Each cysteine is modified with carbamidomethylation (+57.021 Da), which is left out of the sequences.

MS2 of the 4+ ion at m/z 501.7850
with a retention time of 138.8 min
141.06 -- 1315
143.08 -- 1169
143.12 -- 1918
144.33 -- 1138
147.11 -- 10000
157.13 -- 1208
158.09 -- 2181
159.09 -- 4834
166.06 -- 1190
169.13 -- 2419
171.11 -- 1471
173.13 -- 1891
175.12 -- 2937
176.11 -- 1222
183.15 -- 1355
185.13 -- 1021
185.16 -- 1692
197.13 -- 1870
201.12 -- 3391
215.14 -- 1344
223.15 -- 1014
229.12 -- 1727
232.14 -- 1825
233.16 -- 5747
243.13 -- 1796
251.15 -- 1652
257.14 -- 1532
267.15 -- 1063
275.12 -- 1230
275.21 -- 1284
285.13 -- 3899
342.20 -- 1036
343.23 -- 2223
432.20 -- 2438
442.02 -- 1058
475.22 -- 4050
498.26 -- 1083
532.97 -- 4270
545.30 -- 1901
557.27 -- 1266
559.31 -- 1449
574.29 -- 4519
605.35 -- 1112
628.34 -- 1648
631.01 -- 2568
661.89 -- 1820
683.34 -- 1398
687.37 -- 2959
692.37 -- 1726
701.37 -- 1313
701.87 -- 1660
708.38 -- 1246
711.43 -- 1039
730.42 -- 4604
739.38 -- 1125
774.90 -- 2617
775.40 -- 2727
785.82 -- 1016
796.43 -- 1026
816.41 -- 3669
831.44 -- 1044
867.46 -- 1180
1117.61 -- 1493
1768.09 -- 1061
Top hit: IFFHHLDNLRPSLAPVK
ID confidence: 99%
PTMs: none; Elemental formula: C95H146N26O22; Bond coverage: 9 of 16; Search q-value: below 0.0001; Protein: WD repeat and FYVE domain containing 3 (WDFY3, A0A671XQI1); Position in protein: 3003-3019; Precursor neutral mass: 2003.111 Da
Matched peaks: 147.11 y1 | 233.16 a2 | 343.23 y3 | 432.20 FFH internal | 532.97 y14^3 | 605.35 y11^2 | 631.01 y16^3 | 661.89 y12^2 | 711.43 y7 | 730.42 y13^2 | 739.38 b12^2 | 831.44 b14^2

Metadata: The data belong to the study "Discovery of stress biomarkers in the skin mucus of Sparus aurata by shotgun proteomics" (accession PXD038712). Organism(s): Sparus aurata. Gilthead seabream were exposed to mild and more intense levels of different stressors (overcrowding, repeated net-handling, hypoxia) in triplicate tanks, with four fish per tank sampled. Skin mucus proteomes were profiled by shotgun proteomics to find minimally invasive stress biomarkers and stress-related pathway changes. Recorded for this sample: material: skin mucus; treatment: hypoxia. The enzyme used for digestion was trypsin. Instrument | Q Exactive.